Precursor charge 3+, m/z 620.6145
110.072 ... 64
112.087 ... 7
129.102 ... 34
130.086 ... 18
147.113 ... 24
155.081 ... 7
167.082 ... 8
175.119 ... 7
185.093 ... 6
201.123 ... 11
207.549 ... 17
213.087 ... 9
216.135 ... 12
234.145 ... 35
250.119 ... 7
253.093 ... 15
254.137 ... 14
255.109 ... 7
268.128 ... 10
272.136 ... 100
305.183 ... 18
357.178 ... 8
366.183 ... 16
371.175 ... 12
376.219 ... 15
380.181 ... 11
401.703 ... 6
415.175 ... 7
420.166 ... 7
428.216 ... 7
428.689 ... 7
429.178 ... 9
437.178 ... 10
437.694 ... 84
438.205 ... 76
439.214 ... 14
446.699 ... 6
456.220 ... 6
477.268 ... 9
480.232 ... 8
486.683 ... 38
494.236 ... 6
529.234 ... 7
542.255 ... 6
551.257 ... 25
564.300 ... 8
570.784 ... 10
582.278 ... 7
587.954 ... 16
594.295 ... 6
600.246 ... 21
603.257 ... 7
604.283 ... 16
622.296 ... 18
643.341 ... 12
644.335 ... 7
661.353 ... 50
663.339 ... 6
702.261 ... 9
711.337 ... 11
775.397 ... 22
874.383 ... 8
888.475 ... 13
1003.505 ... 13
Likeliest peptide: RDPS(ph)PSHDINPSTAASK, likely / RDPSPS(ph)HDINPSTAASK, long shot
Too few site-determining ions to place the modification firmly.
Protein match: DUF1770-domain-containing protein (NCU00411, Q7RYQ0)
Protein's organism: Neurospora crassa
Ions assigned for the leading candidate: immonium H 110.072, immonium R-NH3 112.087, y1-H2O 129.102, y1-NH3 130.086, y1 147.113, internal-PS-H2O 167.082, internal-PS 185.093, internal-DP 213.087, y2-H2O 216.135, y2 234.145, internal-HD 253.093, b2-NH3 255.109, b2 272.136, y3 305.183, internal-PSTA 357.178, y4 376.219, b7-H3PO4(2+) 380.181, b7-H2O(2+) 420.166, internal-PSTAA 428.216, internal-PSHD 437.178, b8-H3PO4(2+) 437.694, y5 477.268, b8(2+) 486.683, b9-H3PO4(2+) 494.236, b10-H3PO4(2+) 551.257, y6 564.300, y11(2+) 570.784, parent-H3PO4(3+) 587.954, b10(2+) 600.246, b6-H3PO4 622.296, y7-H2O 643.341, y7 661.353, b6-H2O 702.261, y8 775.397, b8-H3PO4 874.383, y9 888.475, y10 1003.505

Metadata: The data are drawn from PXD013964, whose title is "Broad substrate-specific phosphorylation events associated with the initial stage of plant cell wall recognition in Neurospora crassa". Sample species: Neurospora crassa. The proteins had been digested by trypsin. Run on Q Exactive.